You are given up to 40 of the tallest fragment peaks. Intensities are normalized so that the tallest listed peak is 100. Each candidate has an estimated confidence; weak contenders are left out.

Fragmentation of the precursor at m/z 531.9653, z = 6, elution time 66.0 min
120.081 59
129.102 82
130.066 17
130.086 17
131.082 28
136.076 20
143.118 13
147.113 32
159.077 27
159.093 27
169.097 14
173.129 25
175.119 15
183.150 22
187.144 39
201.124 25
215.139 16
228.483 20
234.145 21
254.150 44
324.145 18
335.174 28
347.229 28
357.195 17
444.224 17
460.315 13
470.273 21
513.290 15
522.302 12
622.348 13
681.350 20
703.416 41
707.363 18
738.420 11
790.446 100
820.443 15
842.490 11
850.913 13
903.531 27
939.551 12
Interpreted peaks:
  120.08 imm. F
  129.10 y1-18
  130.09 y1-17
  131.08 y2(2+)
  143.12 a2
  147.11 y1
  470.27 y8(2+)
  842.49 y7
  939.55 y8
Candidate sequences:
1. AVKPAVLGTPHSLPHLMNPSISPAFLHLNK	0.60
2. something else	0.40
Measured neutral mass: 3185.748 Da

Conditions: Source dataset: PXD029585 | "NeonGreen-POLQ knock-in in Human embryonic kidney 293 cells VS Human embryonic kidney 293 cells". The sample analysed here came from Homo sapiens. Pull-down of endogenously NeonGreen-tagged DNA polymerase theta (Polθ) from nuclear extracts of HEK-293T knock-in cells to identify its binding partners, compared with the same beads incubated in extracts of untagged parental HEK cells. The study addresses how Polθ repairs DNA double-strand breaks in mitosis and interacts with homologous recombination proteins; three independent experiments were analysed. Experimental condition: strain: HEK-293T; material: nuclear extract; extract: mNeonGreen-Trap immunoprecipitation. The digesting enzyme was trypsin. Spectra from Orbitrap Exploris 480, fragmentation method HCD.